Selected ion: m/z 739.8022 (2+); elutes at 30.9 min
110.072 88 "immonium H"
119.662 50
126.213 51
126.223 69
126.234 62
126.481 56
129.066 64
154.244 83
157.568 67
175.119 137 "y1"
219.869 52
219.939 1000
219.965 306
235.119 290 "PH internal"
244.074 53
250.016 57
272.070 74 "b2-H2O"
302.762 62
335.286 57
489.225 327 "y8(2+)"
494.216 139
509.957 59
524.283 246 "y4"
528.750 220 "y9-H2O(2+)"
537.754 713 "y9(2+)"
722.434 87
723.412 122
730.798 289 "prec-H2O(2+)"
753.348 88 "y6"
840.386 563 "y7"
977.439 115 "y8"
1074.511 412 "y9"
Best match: EC(cam)DPHSNDYVSR, probability 99%
Calculated mass: 1477.5892 Da
Precursor mass error: +0.4 ppm
Matched intensity: 59%
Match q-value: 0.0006
Protein: Eukaryotic translation initiation factor 3 subunit C (eIF3c, A1ZAX1)
Species: Drosophila melanogaster
Order taken from the database: E1-D3, N7-D8, Y9-S11

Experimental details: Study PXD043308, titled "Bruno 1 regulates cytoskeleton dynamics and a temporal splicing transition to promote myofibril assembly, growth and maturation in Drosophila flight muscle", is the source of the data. Taxonomy: Drosophila melanogaster. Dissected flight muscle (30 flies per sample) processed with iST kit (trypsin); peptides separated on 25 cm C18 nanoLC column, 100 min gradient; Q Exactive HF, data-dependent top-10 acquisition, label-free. Sample conditions: material: flight muscle. The peptides result from digestion with trypsin. Peptides were fragmented with HCD and the spectra were recorded on Q Exactive HF.